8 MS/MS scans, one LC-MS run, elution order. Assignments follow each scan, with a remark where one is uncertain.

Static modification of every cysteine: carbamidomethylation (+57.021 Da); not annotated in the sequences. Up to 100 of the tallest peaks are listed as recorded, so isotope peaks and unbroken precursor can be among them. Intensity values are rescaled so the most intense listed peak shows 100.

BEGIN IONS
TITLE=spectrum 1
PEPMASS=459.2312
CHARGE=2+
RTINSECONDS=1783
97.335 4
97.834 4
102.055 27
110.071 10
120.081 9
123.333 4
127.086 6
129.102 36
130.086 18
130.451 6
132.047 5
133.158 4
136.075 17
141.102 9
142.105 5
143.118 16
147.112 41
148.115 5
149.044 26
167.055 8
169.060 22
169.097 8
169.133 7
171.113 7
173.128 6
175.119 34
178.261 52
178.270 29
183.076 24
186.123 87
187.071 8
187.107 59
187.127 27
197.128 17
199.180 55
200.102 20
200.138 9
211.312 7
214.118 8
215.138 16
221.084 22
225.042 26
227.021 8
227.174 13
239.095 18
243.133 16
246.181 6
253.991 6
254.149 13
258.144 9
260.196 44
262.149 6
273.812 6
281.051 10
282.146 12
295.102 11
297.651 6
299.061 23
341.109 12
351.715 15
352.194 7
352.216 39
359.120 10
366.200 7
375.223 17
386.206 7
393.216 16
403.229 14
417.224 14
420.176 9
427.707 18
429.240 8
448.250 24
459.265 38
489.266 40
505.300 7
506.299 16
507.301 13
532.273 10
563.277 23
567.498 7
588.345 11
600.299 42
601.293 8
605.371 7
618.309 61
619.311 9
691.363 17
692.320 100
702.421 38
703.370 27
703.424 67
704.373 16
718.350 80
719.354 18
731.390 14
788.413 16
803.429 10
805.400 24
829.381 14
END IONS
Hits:
1. EGLENDLK, 0.99
Formula: C38H64N10O16; Explained intensity: 22%; Bond coverage: 7 of 7
Annotated peaks: {"102.055": "a1", "129.102": "y1-H2O", "130.086": "y1-NH3", "147.112": "y1", "148.115": "y1 iso1", "169.060": "b2-H2O", "187.071": "b2", "260.196": "y2", "282.146": "b3-H2O", "341.109": "int END-H2O", "359.120": "int END", "366.200": "y6++", "375.223": "y3", "489.266": "y4", "600.299": "y5-H2O", "618.309": "y5", "619.311": "y5 iso1", "731.390": "y6", "788.413": "y7"}

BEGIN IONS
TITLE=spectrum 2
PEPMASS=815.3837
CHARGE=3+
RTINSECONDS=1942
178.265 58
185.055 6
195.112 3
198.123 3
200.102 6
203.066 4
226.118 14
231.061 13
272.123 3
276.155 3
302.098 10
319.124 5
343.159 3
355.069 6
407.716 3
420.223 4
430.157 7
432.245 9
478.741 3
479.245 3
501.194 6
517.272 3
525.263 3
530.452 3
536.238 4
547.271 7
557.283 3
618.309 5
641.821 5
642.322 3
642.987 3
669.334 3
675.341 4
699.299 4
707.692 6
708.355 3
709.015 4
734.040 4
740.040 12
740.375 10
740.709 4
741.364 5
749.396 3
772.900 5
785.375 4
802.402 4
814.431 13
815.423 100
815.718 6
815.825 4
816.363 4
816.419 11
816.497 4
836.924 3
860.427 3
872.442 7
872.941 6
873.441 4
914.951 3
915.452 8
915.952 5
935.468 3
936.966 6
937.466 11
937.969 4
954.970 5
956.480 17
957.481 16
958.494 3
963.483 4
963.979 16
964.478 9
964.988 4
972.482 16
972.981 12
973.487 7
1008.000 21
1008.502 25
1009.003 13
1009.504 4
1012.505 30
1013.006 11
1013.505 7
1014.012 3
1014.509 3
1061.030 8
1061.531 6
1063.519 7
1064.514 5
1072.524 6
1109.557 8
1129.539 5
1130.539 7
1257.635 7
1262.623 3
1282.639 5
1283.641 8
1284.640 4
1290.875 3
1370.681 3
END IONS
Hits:
1. DDAQAAEAEASKKDEAPVADGVEK, 0.99
Formula: C100H162N28O43; Explained intensity: 30%; Bond coverage: 14 of 23
Annotated peaks: {"203.066": "a2", "231.061": "b2", "272.123": "int AAE", "276.155": "y2", "302.098": "b3", "343.159": "int AAEA", "407.716": "y8++", "430.157": "b4", "432.245": "y4", "501.194": "b5", "547.271": "y5", "618.309": "y6", "836.924": "y16++", "872.442": "y17++", "872.941": "y17++ iso1", "873.441": "y17++ iso2", "936.966": "y18++", "937.466": "y18++ iso1", "937.969": "y18++ iso2", "963.483": "y19-H2O++", "972.482": "y19++", "972.981": "y19++ iso1", "973.487": "y19++ iso2", "1008.000": "y20++", "1008.502": "y20++ iso1", "1009.003": "y20++ iso2", "1009.504": "y20++ iso3", "1063.519": "y21-NH3++", "1129.539": "y11", "1130.539": "y11 iso1", "1257.635": "y12"}

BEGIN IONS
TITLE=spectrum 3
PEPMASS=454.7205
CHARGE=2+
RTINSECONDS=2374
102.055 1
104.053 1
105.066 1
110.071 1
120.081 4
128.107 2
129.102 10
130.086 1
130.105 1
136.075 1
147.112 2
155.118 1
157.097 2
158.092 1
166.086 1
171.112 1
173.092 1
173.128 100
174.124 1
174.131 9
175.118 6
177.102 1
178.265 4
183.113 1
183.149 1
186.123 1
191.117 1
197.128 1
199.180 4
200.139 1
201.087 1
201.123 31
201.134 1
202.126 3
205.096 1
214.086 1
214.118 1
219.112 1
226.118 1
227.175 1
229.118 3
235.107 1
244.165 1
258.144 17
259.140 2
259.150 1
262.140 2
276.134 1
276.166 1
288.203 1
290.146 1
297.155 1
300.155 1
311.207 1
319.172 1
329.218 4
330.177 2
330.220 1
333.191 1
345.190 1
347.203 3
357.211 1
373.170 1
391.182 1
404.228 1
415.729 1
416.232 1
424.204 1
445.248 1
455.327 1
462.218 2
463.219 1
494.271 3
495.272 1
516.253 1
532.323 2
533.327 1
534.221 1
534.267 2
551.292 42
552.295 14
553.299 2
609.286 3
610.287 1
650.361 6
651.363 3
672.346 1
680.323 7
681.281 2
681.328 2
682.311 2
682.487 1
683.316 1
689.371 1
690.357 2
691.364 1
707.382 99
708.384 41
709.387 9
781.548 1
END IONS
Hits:
1. DLAFAEDK, 0.90
Formula: C40H61N9O15; Explained intensity: 15%; Bond coverage: 6 of 7
Annotated peaks: {"102.055": "immonium E", "120.081": "immonium F", "129.102": "y1-H2O", "130.086": "y1-NH3", "130.105": "y1-H2O iso1", "147.112": "y1", "201.123": "a2", "202.126": "a2 iso1", "229.118": "b2", "262.140": "y2", "300.155": "b3", "373.170": "y3-H2O", "391.182": "y3", "462.218": "y4", "463.219": "y4 iso1", "609.286": "y5", "610.287": "y5 iso1", "680.323": "y6", "681.328": "y6 iso1"}

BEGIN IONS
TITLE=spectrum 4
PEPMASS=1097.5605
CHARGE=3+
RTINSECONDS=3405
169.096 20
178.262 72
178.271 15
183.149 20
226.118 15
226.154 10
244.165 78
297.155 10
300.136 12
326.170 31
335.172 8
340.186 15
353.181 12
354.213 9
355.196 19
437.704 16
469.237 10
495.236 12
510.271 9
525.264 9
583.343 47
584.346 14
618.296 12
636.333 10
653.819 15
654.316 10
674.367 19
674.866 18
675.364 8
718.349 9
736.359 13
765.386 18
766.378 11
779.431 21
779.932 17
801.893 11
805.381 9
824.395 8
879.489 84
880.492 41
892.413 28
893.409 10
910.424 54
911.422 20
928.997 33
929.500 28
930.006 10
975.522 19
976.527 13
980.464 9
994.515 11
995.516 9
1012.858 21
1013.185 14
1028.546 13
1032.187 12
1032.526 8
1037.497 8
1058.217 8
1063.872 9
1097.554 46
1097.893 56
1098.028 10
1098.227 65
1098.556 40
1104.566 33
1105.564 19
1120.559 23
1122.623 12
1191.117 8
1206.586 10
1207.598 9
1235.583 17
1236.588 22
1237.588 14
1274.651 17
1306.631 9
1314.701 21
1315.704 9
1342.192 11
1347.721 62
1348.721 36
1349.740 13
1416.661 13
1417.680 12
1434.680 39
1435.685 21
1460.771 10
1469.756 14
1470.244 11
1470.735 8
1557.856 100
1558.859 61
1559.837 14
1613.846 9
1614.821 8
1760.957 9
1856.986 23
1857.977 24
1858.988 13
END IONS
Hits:
1. TPGPPSAQSSPIDAQPAMPLPQKDPAQPLEPK, 0.60
2. PTGPPSAQSSPIDAQPAMPLPQKDPAQPLEPK, 0.40
Annotated peaks (best match): {"169.096": "int PA", "226.118": "int QP", "226.154": "y2-H2O", "244.165": "y2", "297.155": "int AQP", "300.136": "int PAM", "326.170": "int PID", "335.172": "b4-H2O", "340.186": "int PLE", "353.181": "b4", "354.213": "int PQK", "355.196": "y3-H2O", "469.237": "int PQKD", "510.271": "int PAMPL", "525.264": "int PIDAQ", "583.343": "y5", "584.346": "y5 iso1", "636.333": "int PAQPLE", "674.367": "y12++", "674.866": "y12++ iso1", "675.364": "y12++ iso2", "718.349": "b8-H2O", "736.359": "b8", "779.431": "y14++", "779.932": "y14++ iso1", "805.381": "b9-H2O", "879.489": "y8", "880.492": "y8 iso1", "892.413": "b10-H2O", "893.409": "b10-H2O iso1", "910.424": "b10", "911.422": "b10 iso1", "928.997": "y17++", "929.500": "y17++ iso1", "930.006": "y17++ iso2", "994.515": "y9", "995.516": "y9 iso1", "1028.546": "y19++", "1063.872": "y31+++", "1097.554": "prec+++", "1097.893": "prec+++ iso1", "1098.227": "prec+++ iso2", "1098.556": "prec+++ iso3", "1120.559": "b12", "1191.117": "y22++", "1206.586": "b24++", "1207.598": "a13", "1235.583": "b13", "1236.588": "b13 iso1", "1237.588": "b13 iso2", "1306.631": "b14", "1342.192": "y25++", "1347.721": "y12", "1348.721": "y12 iso1", "1416.661": "b15-H2O", "1434.680": "b15", "1435.685": "b15 iso1", "1469.756": "y28++", "1557.856": "y14", "1558.859": "y14 iso1", "1856.986": "y17", "1857.977": "y17 iso1", "1858.988": "y17 iso2"}

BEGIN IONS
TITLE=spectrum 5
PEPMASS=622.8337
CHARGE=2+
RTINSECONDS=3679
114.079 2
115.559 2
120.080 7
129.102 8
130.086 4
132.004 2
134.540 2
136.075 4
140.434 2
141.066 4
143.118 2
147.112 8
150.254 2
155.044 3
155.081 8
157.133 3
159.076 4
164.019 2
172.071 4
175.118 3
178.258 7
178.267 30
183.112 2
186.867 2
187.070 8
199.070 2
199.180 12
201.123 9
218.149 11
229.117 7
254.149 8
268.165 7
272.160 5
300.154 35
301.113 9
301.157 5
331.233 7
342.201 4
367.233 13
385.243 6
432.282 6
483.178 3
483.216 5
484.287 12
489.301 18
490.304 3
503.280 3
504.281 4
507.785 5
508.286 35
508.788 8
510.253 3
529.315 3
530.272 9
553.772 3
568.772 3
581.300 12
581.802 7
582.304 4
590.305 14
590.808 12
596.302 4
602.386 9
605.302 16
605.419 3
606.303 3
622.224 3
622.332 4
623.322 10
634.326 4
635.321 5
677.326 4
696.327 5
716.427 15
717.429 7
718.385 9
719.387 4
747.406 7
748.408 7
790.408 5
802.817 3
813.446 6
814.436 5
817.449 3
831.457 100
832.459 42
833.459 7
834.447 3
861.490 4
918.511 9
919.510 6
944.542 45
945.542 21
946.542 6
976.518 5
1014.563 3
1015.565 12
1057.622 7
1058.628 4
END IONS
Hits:
1. NGELLLPEGFR, 0.99
Formula: C56H89N15O17; Explained intensity: 12%; Bond coverage: 5 of 10
Annotated peaks: {"120.080": "immonium F", "155.044": "b2-NH3", "172.071": "b2", "175.118": "y1", "300.154": "int GEL", "301.113": "b3", "301.157": "int GEL iso1", "510.253": "b5-NH3", "605.302": "y5", "606.303": "y5 iso1", "718.385": "y6", "719.387": "y6 iso1", "814.436": "y7-NH3"}

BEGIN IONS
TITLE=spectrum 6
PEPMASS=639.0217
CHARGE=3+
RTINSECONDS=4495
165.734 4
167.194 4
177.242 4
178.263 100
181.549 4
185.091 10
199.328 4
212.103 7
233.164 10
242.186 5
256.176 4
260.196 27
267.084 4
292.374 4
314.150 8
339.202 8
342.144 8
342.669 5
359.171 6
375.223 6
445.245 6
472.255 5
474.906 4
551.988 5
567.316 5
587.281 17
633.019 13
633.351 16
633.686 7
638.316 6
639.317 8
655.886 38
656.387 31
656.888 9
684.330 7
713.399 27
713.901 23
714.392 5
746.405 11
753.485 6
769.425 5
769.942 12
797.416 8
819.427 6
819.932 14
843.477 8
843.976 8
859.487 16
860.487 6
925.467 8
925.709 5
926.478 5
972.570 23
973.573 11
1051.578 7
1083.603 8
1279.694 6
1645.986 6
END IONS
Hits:
1. QTFIDPLQLLQDKDLK, 0.99
Formula: C87H143N21O27; Explained intensity: 61%; Bond coverage: 9 of 15
Annotated peaks: {"212.103": "b2-H2O", "242.186": "y2-H2O", "260.196": "y2", "339.202": "int PLQ", "359.171": "b3-H2O", "375.223": "y3", "472.255": "b4-H2O", "587.281": "b5-H2O", "633.019": "prec-H2O+++", "633.351": "prec-H2O+++ iso1", "633.686": "prec-H2O+++ iso2", "655.886": "y11++", "656.387": "y11++ iso1", "656.888": "y11++ iso2", "684.330": "b6-H2O", "713.399": "y12++", "713.901": "y12++ iso1", "746.405": "y6", "769.942": "y13++", "797.416": "b7-H2O", "819.427": "b14-H2O++", "843.477": "y14++", "843.976": "y14++ iso1", "859.487": "y7", "860.487": "y7 iso1", "925.467": "b8-H2O", "926.478": "b8-H2O iso1", "972.570": "y8", "973.573": "y8 iso1", "1083.603": "y9-NH3", "1279.694": "b11-H2O"}

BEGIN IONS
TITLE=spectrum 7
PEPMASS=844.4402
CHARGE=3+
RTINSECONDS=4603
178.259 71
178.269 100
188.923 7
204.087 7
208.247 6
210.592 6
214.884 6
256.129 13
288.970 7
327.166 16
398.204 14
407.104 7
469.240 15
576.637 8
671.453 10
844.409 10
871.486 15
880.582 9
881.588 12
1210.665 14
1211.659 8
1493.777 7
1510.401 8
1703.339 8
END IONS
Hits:
1. [Acetyl]-AAAAAAAVGGQQPSQPELPASGLALDK, 0.60
Annotated peaks: {"256.129": "b3", "327.166": "b4", "398.204": "b5", "469.240": "b6", "871.486": "y9", "1210.665": "y12", "1211.659": "y12 iso1"}

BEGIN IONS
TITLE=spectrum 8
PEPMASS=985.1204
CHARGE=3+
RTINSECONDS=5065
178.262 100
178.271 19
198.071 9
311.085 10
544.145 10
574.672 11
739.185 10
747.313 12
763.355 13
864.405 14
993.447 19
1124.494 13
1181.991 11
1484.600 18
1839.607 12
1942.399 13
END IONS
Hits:
1. ETLNQLQSLQNSLECAMETTEEQTR, 0.60
Annotated peaks: {"763.355": "y6", "864.405": "y7", "993.447": "y8", "1124.494": "y9", "1484.600": "y12"}

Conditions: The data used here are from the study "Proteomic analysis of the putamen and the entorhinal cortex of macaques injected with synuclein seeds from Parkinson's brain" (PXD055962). Sample details: organism: Papio (baboon). Proteolysis: trypsin. Fragmentation: HCD; instrument: Orbitrap Fusion Lumos.